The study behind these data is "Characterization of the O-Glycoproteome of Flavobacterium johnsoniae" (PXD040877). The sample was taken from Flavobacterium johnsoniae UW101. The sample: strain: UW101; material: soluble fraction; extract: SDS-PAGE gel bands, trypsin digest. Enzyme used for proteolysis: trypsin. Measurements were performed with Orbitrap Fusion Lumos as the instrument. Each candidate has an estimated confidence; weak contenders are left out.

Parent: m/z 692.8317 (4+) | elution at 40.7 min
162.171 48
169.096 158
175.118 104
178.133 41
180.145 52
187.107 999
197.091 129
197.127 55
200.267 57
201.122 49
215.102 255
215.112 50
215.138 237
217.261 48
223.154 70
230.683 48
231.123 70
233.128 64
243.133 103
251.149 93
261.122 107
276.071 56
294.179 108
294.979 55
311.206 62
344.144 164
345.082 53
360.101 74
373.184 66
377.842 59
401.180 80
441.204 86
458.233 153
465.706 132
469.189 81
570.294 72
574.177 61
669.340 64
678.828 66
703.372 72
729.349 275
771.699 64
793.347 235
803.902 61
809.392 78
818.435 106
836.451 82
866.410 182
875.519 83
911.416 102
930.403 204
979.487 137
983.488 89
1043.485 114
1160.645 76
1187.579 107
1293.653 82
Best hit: DVEIEDDAFKHIEAIIHSM(ox)TPGER (high)
Mass error: -5.3 ppm
Intensity explained: 60%
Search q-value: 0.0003
From protein: Signal recognition particle protein (ffh, A5FNE4)
Residues the ladder does not order: D1-V2, I4-K10, H11-I12, E13-I15, S18-T20, P21-E23
Ion assignments: y(1) 175.118, a(2) 187.107, b(2)-H2O 197.091, b(2) 215.102, int EI-CO 215.138, int HI-CO 223.154, int EI 243.133, int HI 251.149, b(3) 344.144, int EDD 360.101, y(4)-NH3 441.204, y(4) 458.233, y(8)++ 465.706, y(12)++ 678.828, y(7)-CH4SO 729.349, y(7) 793.347, y(14)++ 803.902, y(8)-CH4SO 866.410, y(8) 930.403, b(17)-H2O++ 979.487, y(9) 1043.485